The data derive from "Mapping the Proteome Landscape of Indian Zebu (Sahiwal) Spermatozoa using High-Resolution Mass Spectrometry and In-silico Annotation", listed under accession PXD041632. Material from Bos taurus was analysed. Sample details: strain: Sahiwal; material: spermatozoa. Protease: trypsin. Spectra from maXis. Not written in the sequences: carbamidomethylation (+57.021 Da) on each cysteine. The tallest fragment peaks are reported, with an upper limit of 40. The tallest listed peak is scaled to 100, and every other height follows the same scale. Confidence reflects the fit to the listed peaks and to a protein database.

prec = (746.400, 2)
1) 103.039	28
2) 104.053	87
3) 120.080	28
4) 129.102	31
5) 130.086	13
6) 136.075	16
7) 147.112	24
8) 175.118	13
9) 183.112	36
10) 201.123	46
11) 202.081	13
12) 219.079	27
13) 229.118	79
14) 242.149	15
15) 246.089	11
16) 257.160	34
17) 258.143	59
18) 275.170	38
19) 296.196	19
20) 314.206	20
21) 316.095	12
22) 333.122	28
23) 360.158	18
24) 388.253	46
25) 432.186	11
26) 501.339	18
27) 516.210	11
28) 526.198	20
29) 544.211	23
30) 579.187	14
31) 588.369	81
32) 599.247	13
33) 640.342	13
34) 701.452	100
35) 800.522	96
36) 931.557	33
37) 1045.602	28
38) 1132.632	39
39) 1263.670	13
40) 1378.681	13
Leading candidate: LDMSNMVLSLIQK
Conf.: confident
Chemical formula: C64H114N16O20S2
Calculated mass: 1490.7837 Da
Explained intensity: 84%
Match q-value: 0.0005
Precursor neutral mass: 1490.785 Da
Order taken from the database: none
Matched peaks: y6 at 701.452; y7 at 800.522; immonium M at 104.053; y5 at 588.369; b2 at 229.118; y2-NH3 at 258.143; a2 at 201.123; y3 at 388.253; y10 at 1132.632; y2 at 275.170; y2-H2O at 257.160; y8 at 931.557; y1-H2O at 129.102; MSN internal at 333.122; y9 at 1045.602; MS internal at 219.079; y1 at 147.112; b5-NH3 at 544.211; LSL internal at 314.206; LSL-H2O internal at 296.196; y4 at 501.339; b3 at 360.158; IQ internal at 242.149; SN internal at 202.081; y11 at 1263.670; y12 at 1378.681; y1-NH3 at 130.086; SNMV internal at 432.186; NM internal at 246.089